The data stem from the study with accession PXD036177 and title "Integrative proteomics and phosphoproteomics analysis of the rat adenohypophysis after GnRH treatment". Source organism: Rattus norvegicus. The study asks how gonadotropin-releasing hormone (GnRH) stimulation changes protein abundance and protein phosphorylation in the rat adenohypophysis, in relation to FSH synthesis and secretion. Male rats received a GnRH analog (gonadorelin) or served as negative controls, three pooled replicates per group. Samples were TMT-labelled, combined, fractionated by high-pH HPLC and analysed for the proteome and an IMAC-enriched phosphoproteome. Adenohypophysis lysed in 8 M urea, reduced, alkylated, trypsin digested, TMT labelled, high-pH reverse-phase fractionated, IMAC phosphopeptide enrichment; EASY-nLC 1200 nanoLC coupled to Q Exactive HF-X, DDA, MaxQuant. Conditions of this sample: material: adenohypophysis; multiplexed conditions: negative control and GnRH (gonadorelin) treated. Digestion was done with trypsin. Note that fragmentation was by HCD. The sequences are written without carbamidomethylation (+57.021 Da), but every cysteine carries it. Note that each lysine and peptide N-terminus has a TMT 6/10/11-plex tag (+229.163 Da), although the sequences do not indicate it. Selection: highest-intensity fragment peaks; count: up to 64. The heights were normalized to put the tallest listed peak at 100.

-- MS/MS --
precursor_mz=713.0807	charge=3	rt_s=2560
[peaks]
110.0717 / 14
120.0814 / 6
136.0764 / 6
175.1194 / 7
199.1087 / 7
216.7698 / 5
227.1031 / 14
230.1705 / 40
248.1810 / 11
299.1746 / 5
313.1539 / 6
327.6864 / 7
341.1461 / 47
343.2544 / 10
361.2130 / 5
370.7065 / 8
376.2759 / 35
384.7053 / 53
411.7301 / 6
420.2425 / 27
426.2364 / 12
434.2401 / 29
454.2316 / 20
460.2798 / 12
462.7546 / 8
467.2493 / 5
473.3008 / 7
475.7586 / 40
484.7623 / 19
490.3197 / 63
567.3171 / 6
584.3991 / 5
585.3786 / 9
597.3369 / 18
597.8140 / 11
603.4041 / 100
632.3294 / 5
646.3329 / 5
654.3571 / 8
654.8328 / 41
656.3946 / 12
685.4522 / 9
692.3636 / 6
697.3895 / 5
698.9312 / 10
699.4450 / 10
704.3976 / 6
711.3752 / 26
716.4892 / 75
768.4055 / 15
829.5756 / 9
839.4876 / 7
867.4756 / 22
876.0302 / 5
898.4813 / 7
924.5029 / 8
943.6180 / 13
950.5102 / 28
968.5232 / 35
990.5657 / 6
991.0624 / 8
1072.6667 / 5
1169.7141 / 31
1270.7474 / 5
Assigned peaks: y1 (376.28) | y2 (490.32) | y3 (603.40) | y4 (716.49) | y5 (829.58) | y6 (943.62) | y7 (1072.67) | y8 (1169.71) | y9 (1270.75) | y13 2+ (839.49) | b1 (361.21) | b2 (460.28) | b3 (597.34) | b3 2+ (299.17) | b4 (654.36) | b4 2+ (327.69) | b5 (768.41) | b5 2+ (384.71) | b6 (867.48) | b6 2+ (434.24) | b7 (968.52) | b7 2+ (484.76) | b9 2+ (597.81) | b10 2+ (654.83) | b11 2+ (711.38) | y2-NH3 (473.30) | b7-H2O (950.51) | b7-H2O 2+ (475.76) | internal TP (199.11) | internal PE (227.10) | internal PEN (341.15) | internal PENI (454.23) | internal PENII (567.32) | H immonium (110.07) | whole tag (230.17)
Call: MVHGNVTPENIILNK
ID confidence: 99%
Calculated mass: 2136.2131 Da | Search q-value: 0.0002 | Order taken from the database: none